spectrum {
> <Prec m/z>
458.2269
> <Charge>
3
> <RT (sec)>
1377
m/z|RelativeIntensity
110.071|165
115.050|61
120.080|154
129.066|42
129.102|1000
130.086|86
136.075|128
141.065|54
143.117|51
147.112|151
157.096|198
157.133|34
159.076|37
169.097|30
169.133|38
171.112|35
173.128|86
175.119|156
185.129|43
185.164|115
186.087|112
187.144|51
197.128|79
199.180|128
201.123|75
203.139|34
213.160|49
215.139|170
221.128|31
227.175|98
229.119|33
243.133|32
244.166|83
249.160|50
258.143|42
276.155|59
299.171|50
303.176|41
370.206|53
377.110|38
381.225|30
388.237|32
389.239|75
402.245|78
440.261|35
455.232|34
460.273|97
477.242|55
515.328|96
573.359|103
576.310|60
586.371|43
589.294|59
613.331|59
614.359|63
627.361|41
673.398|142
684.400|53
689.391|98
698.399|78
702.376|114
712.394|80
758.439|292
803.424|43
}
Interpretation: GGAGGM(ox)DIAFVHPK (very strong)
PTMs: oxidation on M6 | Elemental formula: C60H93N17O18S | Explained intensity: 34% | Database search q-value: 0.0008 | Precursor neutral mass: 1371.659 Da | Order not fixed by the main ion series: G4-I8, F10-V11
Identified fragments: {"Imm-H": 110.071, "b2": 115.050, "Imm-F": 120.080, "y1-H2O": 129.102, "y1-NH3": 130.086, "y1": 147.112, "b3": 186.087, "y2": 244.166, "y3": 381.225, "y5": 627.361, "y6": 698.399}

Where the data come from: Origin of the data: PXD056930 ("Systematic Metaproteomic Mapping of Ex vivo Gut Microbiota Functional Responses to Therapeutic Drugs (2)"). Recorded for this sample: organism: human gut metagenome; material: feces (ex vivo cultured gut microbiota). For digestion, trypsin was used. Precursors were fragmented using HCD; instrument: Orbitrap Exploris 480.